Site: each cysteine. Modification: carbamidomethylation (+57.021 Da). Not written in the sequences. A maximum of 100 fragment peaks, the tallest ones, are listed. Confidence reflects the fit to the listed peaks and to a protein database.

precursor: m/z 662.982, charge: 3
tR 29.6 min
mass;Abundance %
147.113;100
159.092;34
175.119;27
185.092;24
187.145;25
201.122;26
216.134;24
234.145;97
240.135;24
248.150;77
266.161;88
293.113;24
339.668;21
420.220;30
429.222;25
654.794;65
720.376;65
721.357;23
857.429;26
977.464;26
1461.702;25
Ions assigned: y1 +K at 147.113 | y2 +S at 234.145 | y3 +W at 420.220 | y6 +TQA at 720.376 | y7 +H at 857.429 | b2 +HK at 266.161 | b3 +Y at 429.222 | y2-18 at 216.134 | b2-18 at 248.150 | int. YE at 293.113 | Imm-W at 159.092
Assignment: HKYETLDDAGHTQAWSK
P(correct): 90%
Cleavages seen: 7 of 16; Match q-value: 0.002; Precursor neutral mass: 1985.924 Da

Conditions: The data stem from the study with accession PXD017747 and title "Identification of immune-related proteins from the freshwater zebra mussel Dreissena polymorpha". Sample source (organism): Dreissena polymorpha. enzyme=trypsin. Instrument = Q Exactive HF.